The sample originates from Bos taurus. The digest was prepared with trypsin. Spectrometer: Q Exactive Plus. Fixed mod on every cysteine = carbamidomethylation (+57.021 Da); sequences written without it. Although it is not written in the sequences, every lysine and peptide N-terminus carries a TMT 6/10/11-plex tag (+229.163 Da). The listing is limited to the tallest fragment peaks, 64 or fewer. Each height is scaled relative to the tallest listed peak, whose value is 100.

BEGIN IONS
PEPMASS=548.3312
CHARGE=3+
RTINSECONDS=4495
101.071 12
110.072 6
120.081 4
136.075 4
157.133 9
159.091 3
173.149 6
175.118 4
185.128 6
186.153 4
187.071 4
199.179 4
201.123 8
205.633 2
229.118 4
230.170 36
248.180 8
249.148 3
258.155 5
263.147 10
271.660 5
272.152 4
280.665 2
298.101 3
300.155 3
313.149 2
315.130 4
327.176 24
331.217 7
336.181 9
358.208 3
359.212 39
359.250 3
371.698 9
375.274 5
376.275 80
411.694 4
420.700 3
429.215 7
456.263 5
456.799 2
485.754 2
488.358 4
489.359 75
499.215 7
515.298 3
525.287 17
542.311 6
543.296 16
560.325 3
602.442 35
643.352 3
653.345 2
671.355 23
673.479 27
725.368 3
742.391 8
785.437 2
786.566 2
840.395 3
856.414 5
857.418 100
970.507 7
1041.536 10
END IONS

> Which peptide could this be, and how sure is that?
EPSQADIALLK
How sure: very high, 99%

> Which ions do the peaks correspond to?
101.07,Imm-Q
157.13,int(IA-CO)
185.13,int(IA)
187.07,int(AD)
201.12,int(DI-CO)
229.12,int(DI)
230.17,whole tag
300.16,int(ADI)
313.15,int(PSQ)
315.13,int(QAD)
331.22,a1
359.21,b1
359.25,y1-NH3
376.28,y1
456.26,b2
489.36,y2
499.22,int(PSQAD)
515.30,a3
525.29,b3-H2O
543.30,b3
602.44,y3
653.35,b4-H2O
671.36,b4
673.48,y4
725.37,b5-NH3
742.39,b5
786.57,y5
840.40,b6-NH3
857.42,b6
970.51,b7
1041.54,b8

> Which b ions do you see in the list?
b1, b2, b3, b4, b5, b6, b7 and b8.

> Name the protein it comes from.
Plasminogen (PLG, P06868), residues 662 to 672.